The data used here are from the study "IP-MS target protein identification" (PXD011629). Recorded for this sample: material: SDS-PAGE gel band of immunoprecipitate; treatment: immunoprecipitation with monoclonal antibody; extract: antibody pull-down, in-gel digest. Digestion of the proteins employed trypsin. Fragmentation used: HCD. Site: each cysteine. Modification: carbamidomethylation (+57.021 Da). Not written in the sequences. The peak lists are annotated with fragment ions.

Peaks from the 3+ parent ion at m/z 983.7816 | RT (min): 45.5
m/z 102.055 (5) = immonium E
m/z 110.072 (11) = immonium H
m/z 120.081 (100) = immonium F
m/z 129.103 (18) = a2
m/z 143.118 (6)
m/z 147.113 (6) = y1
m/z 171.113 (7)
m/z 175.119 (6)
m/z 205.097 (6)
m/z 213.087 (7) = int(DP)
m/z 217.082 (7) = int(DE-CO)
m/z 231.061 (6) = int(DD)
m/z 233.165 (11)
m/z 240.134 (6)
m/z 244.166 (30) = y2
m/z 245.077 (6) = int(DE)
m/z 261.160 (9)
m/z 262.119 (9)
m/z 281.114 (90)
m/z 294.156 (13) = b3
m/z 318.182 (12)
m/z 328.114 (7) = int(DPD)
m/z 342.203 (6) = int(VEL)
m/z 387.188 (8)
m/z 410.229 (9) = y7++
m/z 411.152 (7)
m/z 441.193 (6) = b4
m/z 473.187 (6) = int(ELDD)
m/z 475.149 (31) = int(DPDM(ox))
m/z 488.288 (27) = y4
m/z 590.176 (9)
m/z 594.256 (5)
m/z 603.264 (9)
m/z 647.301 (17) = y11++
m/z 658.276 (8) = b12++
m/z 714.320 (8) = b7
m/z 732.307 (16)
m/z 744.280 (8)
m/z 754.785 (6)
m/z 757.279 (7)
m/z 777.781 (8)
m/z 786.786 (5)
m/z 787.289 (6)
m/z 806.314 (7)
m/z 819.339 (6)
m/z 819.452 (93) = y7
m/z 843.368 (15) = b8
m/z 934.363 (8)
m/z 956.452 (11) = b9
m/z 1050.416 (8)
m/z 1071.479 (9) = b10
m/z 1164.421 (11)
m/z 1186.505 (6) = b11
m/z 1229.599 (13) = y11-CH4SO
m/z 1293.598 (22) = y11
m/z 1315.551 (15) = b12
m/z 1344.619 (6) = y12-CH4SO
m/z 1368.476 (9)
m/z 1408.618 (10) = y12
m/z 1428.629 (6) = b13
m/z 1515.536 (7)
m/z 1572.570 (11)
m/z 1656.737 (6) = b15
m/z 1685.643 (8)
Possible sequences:
#1 VGHM(ox)SSVELDDELLDPDM(ox)DPPHPFPK [99%]
PTMs: oxidation on M4 and oxidation on M18
Molecular formula: C128H193N31O45S2
Calculated mass: 2948.3208 Da
Intensity explained: 62%
Cleavages seen: 15 of 25
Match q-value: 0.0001
Observed mass: 2948.323 Da
Order taken from the database: V1-H3, S5-V7, P16-D19, P20-H22, P23-F24